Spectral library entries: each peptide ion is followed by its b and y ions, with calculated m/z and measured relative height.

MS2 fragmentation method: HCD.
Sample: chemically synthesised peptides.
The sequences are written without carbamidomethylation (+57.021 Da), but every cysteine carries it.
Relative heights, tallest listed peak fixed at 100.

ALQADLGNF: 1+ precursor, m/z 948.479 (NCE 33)
313.187 / 100 b3
499.251 / 67 b5
185.128 / 39 b2
384.224 / 26 b4
612.335 / 17 b6
280.129 / 12 y2
669.357 / 10 b7
337.151 / 7 y3
166.086 / 4 y1
450.235 / 3 y4
636.299 / 3 y6
783.400 / 3 b8

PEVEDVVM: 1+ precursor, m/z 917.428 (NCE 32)
570.241 / 100 b5
227.103 / 70 b2
326.171 / 48 b3
455.214 / 31 b4
669.309 / 28 b6
768.377 / 6 b7
249.127 / 4 y2

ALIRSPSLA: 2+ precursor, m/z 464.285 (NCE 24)
725.430 / 100 b7
743.441 / 58 y7
838.515 / 30 b8
185.128 / 23 b2
203.139 / 20 y2
419.761 / 16 b8 2+
630.357 / 16 y6
363.219 / 11 b7 2+
541.346 / 6 b5
454.314 / 5 b4
428.766 / 4 y8 2+
474.256 / 4 y5
372.224 / 3 y7 2+
387.224 / 3 y4
298.213 / 2 b3
319.703 / 2 b6 2+
856.525 / 2 y8

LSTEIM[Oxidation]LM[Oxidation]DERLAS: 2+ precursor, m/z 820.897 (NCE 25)
1097.497 / 100 y9
431.214 / 75 b4
950.461 / 73 y8
676.315 / 65 b11 2+
768.376 / 64 b13 2+
837.377 / 63 y7
732.857 / 61 b12 2+
690.342 / 53 y6
951.453 / 45 b8
691.333 / 42 b6
1210.581 / 41 y10
575.315 / 39 y5
446.272 / 32 y4
720.839 / 29 y12 2+
544.298 / 28 b5
605.794 / 26 y10 2+
201.123 / 20 b2
804.417 / 13 b7
1339.623 / 13 y11
764.355 / 11 y13 2+
1351.623 / 9 b11
290.171 / 8 y3
549.252 / 7 y9 2+
177.087 / 6 y2
1066.479 / 6 b9
1440.671 / 6 y12
302.171 / 5 b3
1195.522 / 4 b10
1527.703 / 4 y13
670.315 / 3 y11 2+
1464.707 / 3 b12
106.050 / 1 y1

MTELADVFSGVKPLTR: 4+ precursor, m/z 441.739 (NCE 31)
486.303 / 100 y4
429.264 / 93 y8 2+
502.798 / 61 y9 2+
362.138 / 32 b3
614.398 / 24 y5
385.748 / 22 y7 2+
661.286 / 21 b6
475.222 / 20 b4
307.703 / 18 y5 2+
175.119 / 13 y1
857.520 / 13 y8
770.488 / 12 y7
233.095 / 11 b2
609.846 / 11 y11 2+
546.259 / 10 b5
552.332 / 10 y10 2+
389.251 / 6 y3
243.655 / 5 y4 2+
713.467 / 5 y6
276.167 / 4 y2
1004.589 / 3 y9

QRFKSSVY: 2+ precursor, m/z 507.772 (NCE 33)
182.081 / 100 y1
560.330 / 68 b4
734.394 / 56 b6
417.235 / 48 b7 2+
367.701 / 38 b6 2+
833.463 / 32 b7
281.150 / 25 y2
647.362 / 23 b5
432.235 / 21 b3
285.167 / 12 b2
324.185 / 11 b5 2+
730.377 / 7 y6

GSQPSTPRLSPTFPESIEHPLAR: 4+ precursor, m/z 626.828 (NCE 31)
574.807 / 100 y10 2+
744.731 / 80 y20 3+
456.293 / 56 y4
593.352 / 38 y5
1148.606 / 37 y10
722.394 / 36 y6
922.510 / 24 y8
461.759 / 18 y8 2+
648.341 / 17 y11 2+
1051.553 / 15 y9
175.119 / 13 y1
297.180 / 12 y5 2+
835.478 / 12 y7
145.061 / 11 b2
383.540 / 10 y10 3+
712.380 / 9 y19 3+
273.119 / 7 b3
747.391 / 7 y13 2+
361.701 / 6 y6 2+
649.686 / 6 y17 3+
683.369 / 6 y18 3+
526.280 / 5 y9 2+
1068.066 / 5 y19 2+
811.406 / 4 b8
228.650 / 3 y4 2+
246.156 / 3 y2
359.240 / 3 y3
418.243 / 3 y7 2+
498.596 / 3 y13 3+
974.026 / 3 y17 2+
1024.550 / 3 y18 2+
432.563 / 2 y11 3+
698.865 / 2 y12 2+
727.375 / 2 b14 2+
791.897 / 2 b15 2+
925.500 / 2 y16 2+
1073.532 / 2 b20 2+